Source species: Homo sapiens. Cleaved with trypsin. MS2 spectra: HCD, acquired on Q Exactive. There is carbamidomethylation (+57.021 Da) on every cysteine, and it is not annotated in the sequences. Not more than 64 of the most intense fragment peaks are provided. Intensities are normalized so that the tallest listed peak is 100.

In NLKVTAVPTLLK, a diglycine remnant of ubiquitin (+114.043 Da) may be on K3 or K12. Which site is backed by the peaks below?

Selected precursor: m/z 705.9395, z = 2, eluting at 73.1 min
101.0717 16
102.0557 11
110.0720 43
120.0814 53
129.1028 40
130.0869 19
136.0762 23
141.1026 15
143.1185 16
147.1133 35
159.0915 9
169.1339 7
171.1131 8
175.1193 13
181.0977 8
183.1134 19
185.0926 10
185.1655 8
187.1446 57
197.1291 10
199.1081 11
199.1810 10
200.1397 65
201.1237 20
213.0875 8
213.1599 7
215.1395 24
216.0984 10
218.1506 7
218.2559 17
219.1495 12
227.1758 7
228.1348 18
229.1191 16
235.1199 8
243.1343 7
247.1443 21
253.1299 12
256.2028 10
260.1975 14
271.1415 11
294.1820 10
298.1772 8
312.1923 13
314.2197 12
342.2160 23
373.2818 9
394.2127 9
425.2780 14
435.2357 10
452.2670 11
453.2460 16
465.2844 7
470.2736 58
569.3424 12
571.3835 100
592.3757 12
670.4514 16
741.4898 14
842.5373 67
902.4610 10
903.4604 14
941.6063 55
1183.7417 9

Ion(s) y5 at 571.3835, y8 at 842.5373 and y9 at 941.6063: match for K3, no match for K12. The modified site is K3, giving NLK[+114.0429]VTAVPTLLK.

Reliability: almost certain
Peak assignments:
y1: 147.1133
y2: 260.1975
y3: 373.2818
y5: 571.3835
y6: 670.4514
y7: 741.4898
y8: 842.5373
y9: 941.6063
y10: 1183.7417
y10++: 592.3757
b2: 228.1348
b3: 470.2736
b4: 569.3424
y1-H2O: 129.1028
y1-NH3: 130.0869
b3-H2O: 452.2670
b3-NH3: 453.2460
a2: 200.1397
int AV-CO: 143.1185
int VP-CO: 169.1339
int AV: 171.1131
int PT-H2O: 181.0977
int VT-H2O: 183.1134
int TL-CO: 187.1446
int VP: 197.1291
int PT: 199.1081
int LL-CO: 199.1810
int VT: 201.1237
int TL: 215.1395
int LL: 227.1758
int PTL-H2O: 294.1820
int VPT: 298.1772
int PTL: 312.1923
int K[+114.0429]V-CO: 314.2197
int K[+114.0429]V: 342.2160
int PTLL: 425.2780